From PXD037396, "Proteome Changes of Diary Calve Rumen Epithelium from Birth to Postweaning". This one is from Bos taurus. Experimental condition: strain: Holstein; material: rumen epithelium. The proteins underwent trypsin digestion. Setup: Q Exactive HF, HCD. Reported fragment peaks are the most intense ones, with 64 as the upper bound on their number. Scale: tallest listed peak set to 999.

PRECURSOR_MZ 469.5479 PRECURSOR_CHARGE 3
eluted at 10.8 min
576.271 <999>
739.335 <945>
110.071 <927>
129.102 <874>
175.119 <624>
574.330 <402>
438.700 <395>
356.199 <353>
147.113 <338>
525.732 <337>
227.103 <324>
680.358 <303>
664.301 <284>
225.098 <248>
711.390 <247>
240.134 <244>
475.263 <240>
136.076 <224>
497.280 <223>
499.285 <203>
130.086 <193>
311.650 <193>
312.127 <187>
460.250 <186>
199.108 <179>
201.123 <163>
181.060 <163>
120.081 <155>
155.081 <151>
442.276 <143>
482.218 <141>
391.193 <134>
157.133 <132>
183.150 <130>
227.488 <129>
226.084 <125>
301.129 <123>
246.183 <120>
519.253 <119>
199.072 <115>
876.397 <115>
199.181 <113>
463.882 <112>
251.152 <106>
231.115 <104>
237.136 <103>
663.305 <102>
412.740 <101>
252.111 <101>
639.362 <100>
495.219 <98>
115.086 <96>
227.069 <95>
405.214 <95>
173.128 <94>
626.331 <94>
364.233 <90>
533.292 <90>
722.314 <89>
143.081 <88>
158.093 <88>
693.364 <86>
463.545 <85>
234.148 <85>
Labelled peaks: 110.071 is Imm-H | 136.076 is Imm-Y | 158.093 is y(1)-NH3 | 175.119 is y(1) | 226.084 is b(2)-H2O | 227.069 is b(2)-NH3 | 312.127 is int SSH | 391.193 is y(3) | 438.700 is y(7)++ | 463.545 is prec-H2O+++ | 463.882 is prec-H2O+++ isotope | 482.218 is y(8)++ | 519.253 is y(4) | 525.732 is y(9)++ | 576.271 is y(5) | 722.314 is y(6)-NH3 | 739.335 is y(6) | 876.397 is y(7)
Sequences that fit:
  QDLSSHYGQTDR [very high, 99%]
PTMs: none
Theoretical neutral mass: 1405.6222 Da
Backbone bonds with an ion: 8 of 11
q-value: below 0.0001
Observed mass: 1405.622 Da
Residues the ladder does not order: Q1-L3, T10-D11